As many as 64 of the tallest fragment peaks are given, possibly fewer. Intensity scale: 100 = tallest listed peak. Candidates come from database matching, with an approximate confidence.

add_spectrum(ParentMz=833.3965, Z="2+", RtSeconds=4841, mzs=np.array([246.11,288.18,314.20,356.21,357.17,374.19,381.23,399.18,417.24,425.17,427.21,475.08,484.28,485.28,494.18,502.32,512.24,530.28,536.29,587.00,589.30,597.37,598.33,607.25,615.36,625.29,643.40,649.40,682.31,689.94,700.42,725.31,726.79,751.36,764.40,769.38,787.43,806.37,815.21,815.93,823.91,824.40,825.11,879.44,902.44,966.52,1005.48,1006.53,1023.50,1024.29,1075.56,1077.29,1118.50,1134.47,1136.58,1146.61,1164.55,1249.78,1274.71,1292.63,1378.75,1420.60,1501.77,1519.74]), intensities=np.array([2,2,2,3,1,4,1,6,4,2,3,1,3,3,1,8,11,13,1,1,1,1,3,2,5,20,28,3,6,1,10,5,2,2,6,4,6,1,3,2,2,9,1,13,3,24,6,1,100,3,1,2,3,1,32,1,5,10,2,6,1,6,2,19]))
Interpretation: SEAELLGSDDFQQVK - very high
Molecular formula: C71H112N18O28
Mass error: -6.5 ppm
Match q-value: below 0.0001
Neutral mass: 1664.778 Da
Identified fragments: y2 at 246.11; y3 at 374.19; y5 at 649.40; y6 at 764.40; y7 at 879.44; y8 at 966.52; y9 at 1023.50; y10 at 1136.58; y11 at 1249.78; y13²⁺ at 725.31; b3 at 288.18; b4 at 417.24; b5 at 530.28; b6 at 643.40; b7 at 700.42; b8 at 787.43; b9 at 902.44; b11 at 1164.55; b12 at 1292.63; b13 at 1420.60; b14 at 1519.74; y3-H2O at 356.21; y4-H2O at 484.28; y4-NH3 at 485.28; y9-H2O at 1005.48; y10-H2O at 1118.50; b4-H2O at 399.18; b5-H2O at 512.24; b7-H2O at 682.31; b8-H2O at 769.38; b12-H2O at 1274.71; b14-H2O at 1501.77; a6 at 615.36; b6-H2O or y11²⁺ at 625.29; parent-H2O²⁺ at 824.40

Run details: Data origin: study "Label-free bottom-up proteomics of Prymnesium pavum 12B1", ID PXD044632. Species of origin: Prymnesium parvum. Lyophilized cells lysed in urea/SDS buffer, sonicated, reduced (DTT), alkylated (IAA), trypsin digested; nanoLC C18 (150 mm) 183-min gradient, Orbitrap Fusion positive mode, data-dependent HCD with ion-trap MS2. Conditions of this sample: strain: 12B1; material: lyophilized cell pellet; extract: tryptic peptides (urea/SDS lysate). The digesting enzyme was trypsin. MS/MS on Orbitrap Fusion, fragmentation by CID. Fragments were measured at unit resolution, so match them within 0.5 m/z.